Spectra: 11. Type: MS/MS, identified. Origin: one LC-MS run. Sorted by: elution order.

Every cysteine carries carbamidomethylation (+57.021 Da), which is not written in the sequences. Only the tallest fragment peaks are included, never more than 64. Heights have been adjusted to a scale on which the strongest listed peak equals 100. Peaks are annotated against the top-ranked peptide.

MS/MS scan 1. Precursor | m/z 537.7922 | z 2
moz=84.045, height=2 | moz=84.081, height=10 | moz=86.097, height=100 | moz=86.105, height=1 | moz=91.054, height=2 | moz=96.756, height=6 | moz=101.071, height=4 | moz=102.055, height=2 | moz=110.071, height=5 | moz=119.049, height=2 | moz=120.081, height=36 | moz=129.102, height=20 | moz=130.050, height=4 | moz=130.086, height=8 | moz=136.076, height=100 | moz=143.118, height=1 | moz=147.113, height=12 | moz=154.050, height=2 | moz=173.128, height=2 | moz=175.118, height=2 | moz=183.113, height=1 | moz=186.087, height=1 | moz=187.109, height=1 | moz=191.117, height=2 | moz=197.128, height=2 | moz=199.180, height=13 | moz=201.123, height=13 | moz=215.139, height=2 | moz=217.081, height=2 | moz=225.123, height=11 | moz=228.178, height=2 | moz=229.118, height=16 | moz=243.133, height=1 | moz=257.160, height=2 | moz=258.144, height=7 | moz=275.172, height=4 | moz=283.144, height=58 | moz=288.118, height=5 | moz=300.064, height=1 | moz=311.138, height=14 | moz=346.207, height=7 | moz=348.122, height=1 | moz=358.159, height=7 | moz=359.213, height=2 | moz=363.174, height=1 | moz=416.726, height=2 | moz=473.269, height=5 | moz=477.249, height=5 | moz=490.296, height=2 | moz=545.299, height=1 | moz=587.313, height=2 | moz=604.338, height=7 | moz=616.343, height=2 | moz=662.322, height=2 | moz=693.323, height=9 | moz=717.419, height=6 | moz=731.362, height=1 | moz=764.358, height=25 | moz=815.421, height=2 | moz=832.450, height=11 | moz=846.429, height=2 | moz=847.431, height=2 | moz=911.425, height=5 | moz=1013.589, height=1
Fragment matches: 84.081 = imm K-17, 86.097 = imm L/I, 102.055 = a1, 129.102 = y1-18, 130.050 = b1, 130.086 = y1-17, 147.113 = y1, 215.139 = a2, 225.123 = b2-18, 243.133 = b2, 358.159 = b3, 359.213 = y6(2+), 416.726 = y7(2+), 473.269 = y8(2+), 490.296 = y4, 587.313 = y5-17, 604.338 = y5, 717.419 = y6, 815.421 = y7-17, 832.450 = y7
Peptide matches: {"(ac)-SIDLNTNKK": 0.99}
Theoretical neutral mass: 1073.5717 Da | Precursor mass error: -1.7 ppm | Source protein: ADF-H domain-containing protein (TRIADDRAFT_31115, B3S8G4) | Protein positions: 2-10 | Precursor neutral mass: 1073.570 Da
Probably co-isolated: YFASEMAQK (2+, m/z 537.75): 275.172 = y2, 311.138 = b2, 346.207 = y3, 477.249 = y4, 693.323 = y6, 764.358 = y7, 911.425 = y8

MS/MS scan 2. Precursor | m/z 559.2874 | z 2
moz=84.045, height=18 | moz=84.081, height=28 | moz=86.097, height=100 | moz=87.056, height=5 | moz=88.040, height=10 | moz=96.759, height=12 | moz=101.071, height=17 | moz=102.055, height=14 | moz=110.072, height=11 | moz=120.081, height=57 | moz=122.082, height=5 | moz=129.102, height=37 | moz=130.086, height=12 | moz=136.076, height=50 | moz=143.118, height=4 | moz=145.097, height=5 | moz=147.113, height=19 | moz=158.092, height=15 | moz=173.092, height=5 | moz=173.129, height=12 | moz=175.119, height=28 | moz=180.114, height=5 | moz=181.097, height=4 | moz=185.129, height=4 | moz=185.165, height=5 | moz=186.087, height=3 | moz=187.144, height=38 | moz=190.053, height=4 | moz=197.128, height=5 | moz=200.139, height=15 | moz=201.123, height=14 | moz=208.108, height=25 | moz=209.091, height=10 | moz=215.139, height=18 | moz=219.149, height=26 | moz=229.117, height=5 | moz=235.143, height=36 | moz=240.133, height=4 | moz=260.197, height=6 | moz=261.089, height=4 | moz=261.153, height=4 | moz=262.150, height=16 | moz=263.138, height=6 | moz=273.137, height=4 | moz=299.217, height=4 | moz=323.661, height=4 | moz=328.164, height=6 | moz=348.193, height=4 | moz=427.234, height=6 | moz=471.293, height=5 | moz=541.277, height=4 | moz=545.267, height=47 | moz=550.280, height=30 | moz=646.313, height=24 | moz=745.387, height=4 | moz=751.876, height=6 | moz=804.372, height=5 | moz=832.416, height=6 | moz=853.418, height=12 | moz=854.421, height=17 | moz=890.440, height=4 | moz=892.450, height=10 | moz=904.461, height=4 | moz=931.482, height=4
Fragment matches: 84.045 = imm E-18, 101.071 = a1, 102.055 = imm E, 120.081 = imm F, 158.092 = y1-17, 175.119 = y1, 208.108 = b2-18, 209.091 = b2-17, 262.150 = y2, 273.137 = y5(2+), 323.661 = y6(2+), 348.193 = FVT internal, 545.267 = y5, 550.280 = precursor-18(2+), 646.313 = y6, 745.387 = y7, 892.450 = y8
Peptide matches: {"QPFVTPGESR": 0.99}
Theoretical neutral mass: 1116.5564 Da | Precursor mass error: +3.5 ppm | Source protein: AB hydrolase-1 domain-containing protein (TRIADDRAFT_64295, B3S950) | Protein positions: 202-211 | Precursor neutral mass: 1116.560 Da

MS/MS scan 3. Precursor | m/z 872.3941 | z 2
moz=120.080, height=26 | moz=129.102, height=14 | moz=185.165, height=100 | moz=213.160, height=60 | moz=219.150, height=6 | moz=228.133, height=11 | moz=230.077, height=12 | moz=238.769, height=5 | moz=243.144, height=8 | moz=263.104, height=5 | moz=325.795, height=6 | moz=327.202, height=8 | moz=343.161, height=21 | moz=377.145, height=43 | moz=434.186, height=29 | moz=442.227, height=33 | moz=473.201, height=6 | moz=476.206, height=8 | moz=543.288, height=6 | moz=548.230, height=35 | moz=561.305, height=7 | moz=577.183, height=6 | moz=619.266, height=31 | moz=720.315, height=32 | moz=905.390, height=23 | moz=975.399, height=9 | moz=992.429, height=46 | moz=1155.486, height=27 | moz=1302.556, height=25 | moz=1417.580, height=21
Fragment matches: 120.080 = imm F, 185.165 = a2, 213.160 = b2, 228.133 = LN internal, 230.077 = ND internal, 243.144 = NK internal, 263.104 = DF internal, 327.202 = b3, 343.161 = LND internal, 377.145 = NDF internal, 434.186 = y4, 442.227 = b4, 548.230 = y5, 619.266 = y6, 720.315 = y7, 905.390 = y9, 975.399 = y10-17, 992.429 = y10, 1155.486 = y11, 1302.556 = y12, 1417.580 = y13
Peptide matches: {"VLNDFYSGQTANKDGD": 0.99}
Theoretical neutral mass: 1742.7748 Da | Precursor mass error: -0.6 ppm | Source protein: AD domain-containing protein (TRIADDRAFT_63807, B3RQN9) | Protein positions: 175-190 | Precursor neutral mass: 1742.774 Da

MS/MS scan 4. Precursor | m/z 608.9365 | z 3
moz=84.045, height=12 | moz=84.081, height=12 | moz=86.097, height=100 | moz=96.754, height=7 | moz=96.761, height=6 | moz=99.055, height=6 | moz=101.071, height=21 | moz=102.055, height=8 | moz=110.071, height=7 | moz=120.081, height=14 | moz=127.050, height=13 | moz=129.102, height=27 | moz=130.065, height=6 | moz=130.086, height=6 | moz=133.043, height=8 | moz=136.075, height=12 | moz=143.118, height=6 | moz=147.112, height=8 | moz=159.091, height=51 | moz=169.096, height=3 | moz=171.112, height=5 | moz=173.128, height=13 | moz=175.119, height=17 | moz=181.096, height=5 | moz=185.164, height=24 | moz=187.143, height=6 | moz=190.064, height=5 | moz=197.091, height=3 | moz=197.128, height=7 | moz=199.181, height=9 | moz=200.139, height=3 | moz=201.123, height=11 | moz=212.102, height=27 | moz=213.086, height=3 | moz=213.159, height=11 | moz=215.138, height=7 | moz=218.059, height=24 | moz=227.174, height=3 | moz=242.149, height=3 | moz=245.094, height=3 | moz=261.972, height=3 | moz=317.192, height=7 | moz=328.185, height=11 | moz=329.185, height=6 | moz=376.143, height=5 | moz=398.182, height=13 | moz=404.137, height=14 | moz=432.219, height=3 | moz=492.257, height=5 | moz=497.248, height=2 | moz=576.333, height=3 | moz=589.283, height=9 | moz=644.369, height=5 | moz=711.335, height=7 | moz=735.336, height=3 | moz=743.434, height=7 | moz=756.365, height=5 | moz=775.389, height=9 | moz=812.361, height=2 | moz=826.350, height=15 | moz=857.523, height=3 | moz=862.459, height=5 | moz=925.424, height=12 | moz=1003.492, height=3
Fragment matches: 110.071 = imm H, 133.043 = a1, 159.091 = imm W, 175.119 = y1, 190.064 = a2, 218.059 = b2, 376.143 = a3, 398.182 = WPN internal, 404.137 = b3, 497.248 = PNWV internal, 711.335 = y12(2+), 826.350 = y7, 925.424 = y8
Peptide matches: {"CGWPNWVVGNHDNNR": 0.90}
Theoretical neutral mass: 1823.7910 Da | Precursor mass error: -1.8 ppm | Source protein: Glycosyl hydrolase family 13 catalytic domain-containing protein (TRIADDRAFT_52838, B3RKN9) | Protein positions: 408-422 | Precursor neutral mass: 1823.788 Da
Probably co-isolated: M(ox)PNIVLVDAAR (2+, m/z 607.83): 245.094 = b2, 317.192 = y3, 432.219 = y4, 644.369 = y6, 743.434 = y7

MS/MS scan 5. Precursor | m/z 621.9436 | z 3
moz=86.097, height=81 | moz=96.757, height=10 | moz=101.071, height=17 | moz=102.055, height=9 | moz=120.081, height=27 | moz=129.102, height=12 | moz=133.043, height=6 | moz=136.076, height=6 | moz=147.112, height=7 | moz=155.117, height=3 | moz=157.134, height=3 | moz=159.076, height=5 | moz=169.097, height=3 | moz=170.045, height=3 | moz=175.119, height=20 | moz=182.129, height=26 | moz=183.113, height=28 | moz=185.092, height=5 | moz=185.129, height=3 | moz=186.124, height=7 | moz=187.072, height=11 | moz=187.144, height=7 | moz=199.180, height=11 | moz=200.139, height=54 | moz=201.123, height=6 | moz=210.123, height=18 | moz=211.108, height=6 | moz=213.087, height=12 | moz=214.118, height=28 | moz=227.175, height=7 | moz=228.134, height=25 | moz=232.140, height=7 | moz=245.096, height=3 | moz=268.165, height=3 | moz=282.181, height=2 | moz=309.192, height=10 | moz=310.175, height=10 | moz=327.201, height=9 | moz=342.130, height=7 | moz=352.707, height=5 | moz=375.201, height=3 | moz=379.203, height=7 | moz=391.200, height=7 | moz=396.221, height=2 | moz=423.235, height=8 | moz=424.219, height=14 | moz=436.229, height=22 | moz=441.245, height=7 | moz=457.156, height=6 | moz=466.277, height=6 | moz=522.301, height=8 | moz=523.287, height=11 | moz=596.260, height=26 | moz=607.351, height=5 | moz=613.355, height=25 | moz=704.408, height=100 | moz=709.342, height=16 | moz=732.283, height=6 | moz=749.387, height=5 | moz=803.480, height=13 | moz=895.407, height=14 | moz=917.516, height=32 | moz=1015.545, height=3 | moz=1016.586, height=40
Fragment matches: 86.097 = imm L/I, 101.071 = imm Q, 102.055 = imm E, 120.081 = imm F, 133.043 = imm C(cam), 175.119 = y1, 201.123 = a2, 211.108 = b2-18, 214.118 = GVG internal, 232.140 = y2, 342.130 = PDE internal, 436.229 = y4, 457.156 = PDED internal, 596.260 = y5, 709.342 = y6, 895.407 = y8
Peptide matches: {"IDQPDEDGVGELCGFGR": 0.90}
Theoretical neutral mass: 1862.8105 Da | Precursor mass error: -0.8 ppm | Source protein: long-chain-fatty-acid--CoA ligase (TRIADDRAFT_49993, B3RRR3) | Protein positions: 379-395 | Precursor neutral mass: 1862.809 Da
Probably co-isolated: QVVNVPSFVVR (2+, m/z 622.36): 228.134 = b2, 327.201 = b3, 441.245 = b4, 607.351 = y5, 704.408 = y6, 803.480 = y7, 917.516 = y8, 1016.586 = y9

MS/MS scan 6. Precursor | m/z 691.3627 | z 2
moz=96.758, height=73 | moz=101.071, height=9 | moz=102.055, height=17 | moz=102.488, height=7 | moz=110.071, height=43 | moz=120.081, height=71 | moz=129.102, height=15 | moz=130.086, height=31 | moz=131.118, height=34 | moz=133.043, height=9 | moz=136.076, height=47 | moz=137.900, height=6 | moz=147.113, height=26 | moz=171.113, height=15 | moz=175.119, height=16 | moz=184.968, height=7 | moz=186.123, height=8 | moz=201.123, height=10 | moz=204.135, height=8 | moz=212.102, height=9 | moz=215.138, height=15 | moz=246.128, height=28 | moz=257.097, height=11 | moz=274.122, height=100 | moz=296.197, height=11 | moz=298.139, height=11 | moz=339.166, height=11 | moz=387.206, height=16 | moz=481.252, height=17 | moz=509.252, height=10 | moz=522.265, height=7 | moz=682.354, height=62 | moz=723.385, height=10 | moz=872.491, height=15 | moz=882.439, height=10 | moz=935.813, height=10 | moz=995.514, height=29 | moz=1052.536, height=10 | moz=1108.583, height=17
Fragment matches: 102.055 = imm E, 120.081 = imm F, 129.102 = y1-18, 130.086 = y1-17, 133.043 = imm C(cam), 147.113 = y1, 246.128 = a2, 274.122 = b2, 298.139 = AEP internal, 387.206 = b3, 682.354 = y6, 882.439 = y8, 995.514 = y9
Peptide matches: {"LCILAEPGFFSK": 0.90}
Theoretical neutral mass: 1380.7112 Da | Precursor mass error: -0.2 ppm | Source protein: AB hydrolase-1 domain-containing protein (TRIADDRAFT_60698, B3S949) | Protein positions: 255-266 | Precursor neutral mass: 1380.711 Da

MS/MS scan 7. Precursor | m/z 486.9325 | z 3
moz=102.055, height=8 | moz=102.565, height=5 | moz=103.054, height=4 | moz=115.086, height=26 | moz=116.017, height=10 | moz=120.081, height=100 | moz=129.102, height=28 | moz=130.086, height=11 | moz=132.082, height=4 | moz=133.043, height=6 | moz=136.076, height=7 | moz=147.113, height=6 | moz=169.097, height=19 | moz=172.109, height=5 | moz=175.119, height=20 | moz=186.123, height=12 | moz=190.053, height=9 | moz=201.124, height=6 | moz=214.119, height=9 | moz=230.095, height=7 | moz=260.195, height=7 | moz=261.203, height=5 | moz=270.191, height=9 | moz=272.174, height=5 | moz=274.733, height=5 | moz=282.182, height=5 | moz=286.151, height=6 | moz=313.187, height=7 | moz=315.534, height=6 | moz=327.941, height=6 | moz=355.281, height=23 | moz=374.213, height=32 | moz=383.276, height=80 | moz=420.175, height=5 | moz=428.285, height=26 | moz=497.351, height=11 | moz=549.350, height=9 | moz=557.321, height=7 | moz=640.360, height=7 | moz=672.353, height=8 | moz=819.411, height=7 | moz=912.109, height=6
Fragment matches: 102.055 = imm E, 120.081 = imm F, 129.102 = y1-18, 130.086 = y1-17, 133.043 = imm C(cam), 147.113 = y1, 169.097 = PA internal, 260.195 = y2, 270.191 = b2, 282.182 = PAL internal, 355.281 = a3, 383.276 = b3, 428.285 = y4, 557.321 = y5, 640.360 = b5, 672.353 = y6, 819.411 = y7
Peptide matches: {"RIIPCFDEPALK": 0.99}
Theoretical neutral mass: 1457.7701 Da | Precursor mass error: +3.8 ppm | Source protein: Aminopeptidase (TRIADDRAFT_63531, B3RHX6) | Protein positions: 260-271 | Precursor neutral mass: 1457.776 Da

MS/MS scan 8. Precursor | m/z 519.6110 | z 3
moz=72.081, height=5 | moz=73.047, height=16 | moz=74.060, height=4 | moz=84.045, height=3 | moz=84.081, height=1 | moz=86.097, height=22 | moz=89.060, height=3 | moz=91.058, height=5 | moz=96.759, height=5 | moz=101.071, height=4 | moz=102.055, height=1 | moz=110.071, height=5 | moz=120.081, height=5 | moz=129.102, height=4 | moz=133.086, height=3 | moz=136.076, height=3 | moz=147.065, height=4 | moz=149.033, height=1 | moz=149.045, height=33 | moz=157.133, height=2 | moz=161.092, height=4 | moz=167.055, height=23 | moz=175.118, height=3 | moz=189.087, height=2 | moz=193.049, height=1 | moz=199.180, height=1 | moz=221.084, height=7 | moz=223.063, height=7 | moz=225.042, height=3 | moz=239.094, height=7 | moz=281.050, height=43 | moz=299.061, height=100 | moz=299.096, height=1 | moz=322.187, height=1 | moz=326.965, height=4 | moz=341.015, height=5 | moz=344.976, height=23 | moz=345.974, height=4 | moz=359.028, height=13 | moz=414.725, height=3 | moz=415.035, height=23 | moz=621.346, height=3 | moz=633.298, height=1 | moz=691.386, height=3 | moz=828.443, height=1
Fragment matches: 72.081 = imm V, 74.060 = a1, 84.045 = imm E-18, 86.097 = imm L/I, 101.071 = imm Q, 102.055 = imm E, 110.071 = imm H, 120.081 = imm F, 161.092 = a2, 175.118 = y1, 189.087 = b2, 414.725 = y7(2+), 691.386 = y6, 828.443 = y7
Peptide matches: {"TSQAIVEHAFNALR": 0.90}
Theoretical neutral mass: 1555.8107 Da | Precursor mass error: +0.3 ppm | Source protein: protein disulfide-isomerase (TRIADDRAFT_50999, B3SA60) | Protein positions: 102-115 | Precursor neutral mass: 1555.811 Da

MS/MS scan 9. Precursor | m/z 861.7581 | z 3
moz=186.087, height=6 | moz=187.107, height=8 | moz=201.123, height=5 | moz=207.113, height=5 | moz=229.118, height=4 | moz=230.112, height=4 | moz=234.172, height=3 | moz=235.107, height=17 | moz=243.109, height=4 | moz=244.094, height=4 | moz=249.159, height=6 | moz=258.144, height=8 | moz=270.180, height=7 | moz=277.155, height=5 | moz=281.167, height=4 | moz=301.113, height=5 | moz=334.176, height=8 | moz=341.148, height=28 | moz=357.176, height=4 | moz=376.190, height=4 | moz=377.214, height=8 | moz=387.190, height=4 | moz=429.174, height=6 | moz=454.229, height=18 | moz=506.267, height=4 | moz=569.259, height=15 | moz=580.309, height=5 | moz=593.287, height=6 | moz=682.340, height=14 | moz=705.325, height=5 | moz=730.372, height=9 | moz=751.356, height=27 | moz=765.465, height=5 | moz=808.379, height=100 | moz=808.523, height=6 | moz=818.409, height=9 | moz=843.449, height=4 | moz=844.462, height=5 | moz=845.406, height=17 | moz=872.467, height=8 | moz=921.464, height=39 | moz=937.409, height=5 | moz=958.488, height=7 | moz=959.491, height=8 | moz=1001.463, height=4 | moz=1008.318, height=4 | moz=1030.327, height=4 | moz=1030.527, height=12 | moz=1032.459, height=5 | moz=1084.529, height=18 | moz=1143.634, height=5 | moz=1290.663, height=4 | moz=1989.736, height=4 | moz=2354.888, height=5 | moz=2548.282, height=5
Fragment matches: 186.087 = GQ internal, 201.123 = a2, 229.118 = b2, 243.109 = GGQ internal, 244.094 = DQ internal, 249.159 = IY-28 internal, 277.155 = IY internal, 301.113 = DAGG internal, 334.176 = YLG internal, 341.148 = PDQ internal, 357.176 = DQI internal, 377.214 = y3, 454.229 = PDQI internal, 569.259 = b5, 593.287 = y5, 682.340 = b6, 751.356 = y7, 808.379 = y8, 845.406 = b7, 921.464 = y9, 958.488 = b8, 959.491 = b8 13C, 1084.529 = y10
Peptide matches: {"LDPDQIYLLDAGGQYLGGTTDTTR": 0.90}
Theoretical neutral mass: 2582.2500 Da | Precursor mass error: +0.9 ppm | Source protein: Xaa-Pro aminopeptidase 1 (TRIADDRAFT_64367, B3SBN7) | Protein positions: 435-458 | Precursor neutral mass: 2582.252 Da

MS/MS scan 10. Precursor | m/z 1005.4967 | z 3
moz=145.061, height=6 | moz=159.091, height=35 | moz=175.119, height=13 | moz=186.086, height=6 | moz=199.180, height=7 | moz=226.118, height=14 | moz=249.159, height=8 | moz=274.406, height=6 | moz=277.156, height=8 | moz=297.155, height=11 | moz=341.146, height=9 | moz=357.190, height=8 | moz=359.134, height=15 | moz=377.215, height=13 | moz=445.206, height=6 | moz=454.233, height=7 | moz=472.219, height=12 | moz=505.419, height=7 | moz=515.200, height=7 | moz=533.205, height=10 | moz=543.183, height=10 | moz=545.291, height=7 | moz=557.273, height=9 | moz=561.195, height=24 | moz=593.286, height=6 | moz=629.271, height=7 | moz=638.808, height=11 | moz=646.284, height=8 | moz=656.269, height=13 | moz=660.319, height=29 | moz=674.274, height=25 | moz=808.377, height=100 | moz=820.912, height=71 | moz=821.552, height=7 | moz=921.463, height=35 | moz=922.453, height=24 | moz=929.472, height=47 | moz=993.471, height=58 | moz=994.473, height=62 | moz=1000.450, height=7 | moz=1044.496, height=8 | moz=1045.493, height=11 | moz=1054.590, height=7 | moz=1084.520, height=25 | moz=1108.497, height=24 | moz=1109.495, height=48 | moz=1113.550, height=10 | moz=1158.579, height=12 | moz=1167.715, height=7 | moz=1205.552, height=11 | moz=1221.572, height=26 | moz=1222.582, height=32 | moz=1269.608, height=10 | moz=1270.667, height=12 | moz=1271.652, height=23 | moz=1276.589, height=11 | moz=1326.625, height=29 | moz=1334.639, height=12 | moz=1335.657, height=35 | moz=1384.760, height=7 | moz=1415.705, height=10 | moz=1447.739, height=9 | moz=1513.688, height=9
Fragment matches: 175.119 = y1, 186.086 = AGG internal, 341.146 = PDQ internal, 377.215 = y3, 545.291 = b5, 557.273 = b10(2+), 593.286 = y5, 638.808 = b11(2+), 660.319 = b6, 808.377 = y8, 921.463 = y9, 1000.450 = b9, 1084.520 = y10, 1113.550 = b10, 1269.608 = y12, 1276.589 = b11, 1326.625 = y13
Peptide matches: {"SDTKLDPDQIYLLDAGGQYLGGTTDTTR": 0.90}
Theoretical neutral mass: 3013.4516 Da | Precursor mass error: +5.5 ppm | Source protein: Xaa-Pro aminopeptidase 1 (TRIADDRAFT_64367, B3SBN7) | Protein positions: 431-458 | Precursor neutral mass: 3013.468 Da

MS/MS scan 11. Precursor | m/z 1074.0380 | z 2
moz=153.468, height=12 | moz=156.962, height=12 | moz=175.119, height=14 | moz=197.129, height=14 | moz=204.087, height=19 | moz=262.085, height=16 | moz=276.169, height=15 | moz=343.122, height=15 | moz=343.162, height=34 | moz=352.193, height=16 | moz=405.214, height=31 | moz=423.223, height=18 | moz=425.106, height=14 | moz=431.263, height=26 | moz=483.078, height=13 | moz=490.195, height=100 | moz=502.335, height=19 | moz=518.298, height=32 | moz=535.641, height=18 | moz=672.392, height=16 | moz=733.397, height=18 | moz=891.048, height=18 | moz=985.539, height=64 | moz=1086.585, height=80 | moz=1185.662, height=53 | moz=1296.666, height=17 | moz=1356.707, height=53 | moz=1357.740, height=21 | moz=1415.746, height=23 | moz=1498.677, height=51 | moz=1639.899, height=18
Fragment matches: 262.085 = NM(ox) internal, 343.162 = b3, 431.263 = y4, 490.195 = b4, 672.392 = y7, 985.539 = y11, 1086.585 = y12, 1185.662 = y13, 1296.666 = y14-18, 1415.746 = y15
Peptide matches: {"DLNM(ox)IETEVTGAANAAVNVAK": 0.90}
Theoretical neutral mass: 2146.0576 Da | Precursor mass error: +1.8 ppm | Source protein: Receptor expression-enhancing protein (TRIADDRAFT_37376, B3RSD9) | Protein positions: 181-201 | Precursor neutral mass: 2146.061 Da

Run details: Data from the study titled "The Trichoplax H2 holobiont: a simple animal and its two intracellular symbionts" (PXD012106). The sample was sourced from Trichoplax sp. H2. The sample: material: whole animals. enzyme=trypsin. These are HCD spectra acquired on Q Exactive.